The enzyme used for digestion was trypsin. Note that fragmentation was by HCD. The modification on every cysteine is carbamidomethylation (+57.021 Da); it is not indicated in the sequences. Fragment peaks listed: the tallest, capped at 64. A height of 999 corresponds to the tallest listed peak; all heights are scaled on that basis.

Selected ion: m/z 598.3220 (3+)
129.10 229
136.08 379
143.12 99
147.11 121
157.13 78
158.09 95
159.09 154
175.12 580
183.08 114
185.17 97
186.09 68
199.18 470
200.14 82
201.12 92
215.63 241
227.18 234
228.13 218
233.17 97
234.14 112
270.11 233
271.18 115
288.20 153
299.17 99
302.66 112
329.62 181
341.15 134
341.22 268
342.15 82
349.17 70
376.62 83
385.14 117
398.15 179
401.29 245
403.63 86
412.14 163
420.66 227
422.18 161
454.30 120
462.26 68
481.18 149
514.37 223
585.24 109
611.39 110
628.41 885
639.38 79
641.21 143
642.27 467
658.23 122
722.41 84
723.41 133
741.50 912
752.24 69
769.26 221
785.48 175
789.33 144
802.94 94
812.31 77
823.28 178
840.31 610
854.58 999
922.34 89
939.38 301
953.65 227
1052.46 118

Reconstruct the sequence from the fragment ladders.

The precursor, m/z 598.3220 with charge state 3+, has neutral mass 1791.944 Da.

Take water plus a proton (19.018) as the start and read the y series from the C-terminus:
y1 175.12: +156.10 = R
y2 288.20: +113.08 = L/I
y3 401.29: +113.09 = L/I
y4 514.37: +113.08 = L/I
y5 628.41: +114.04 = N
y6 741.50: +113.09 = L/I
y7 854.58: +113.08 = L/I
y8 953.65: +99.07 = V
From the final y ion to the whole peptide (MH+): 839.30 = a gap, left open

b series from the N-terminal end, starting value H+ (1.007):
b 481.18: +480.17 = a gap, left open
b 641.21: +160.03 = C(+57.02)
b 769.26: +128.05 = Q
b 840.31: +71.05 = A
b 939.38: +99.07 = V
b 1052.46: +113.08 = L/I

So far the sequence reads [480.17 Da]CQAVLLNLLLR, with masses in place of the unread parts. L stands for leucine or isoleucine, which have the same mass.

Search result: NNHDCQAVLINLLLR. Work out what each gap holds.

NNHD accounts for the 480.17 gap (calc. 480.172).
Peptide mass: 1791.941 Da (calculated).

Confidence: almost certain
Peak annotations: {"854.58": "y7", "741.50": "y6", "628.41": "y5", "840.31": "b7", "175.12": "y1", "199.18": "internal-LI-CO", "939.38": "b8", "341.22": "internal-LIN", "401.29": "y3", "227.18": "internal-LI", "953.65": "y8", "420.66": "b7^2+", "514.37": "y4", "769.26": "b6", "228.13": "internal-IN", "823.28": "b7-NH3", "412.14": "b7-NH3^2+", "288.20": "y2", "481.18": "b4", "641.21": "b5", "454.30": "internal-LINL", "1052.46": "b9", "385.14": "b6^2+", "271.18": "y2-NH3", "611.39": "y5-NH3", "299.17": "internal-QAV", "158.09": "y1-NH3", "922.34": "b8-NH3", "376.62": "b6-NH3^2+", "200.14": "internal-IN-CO", "812.31": "a7", "752.24": "b6-NH3"}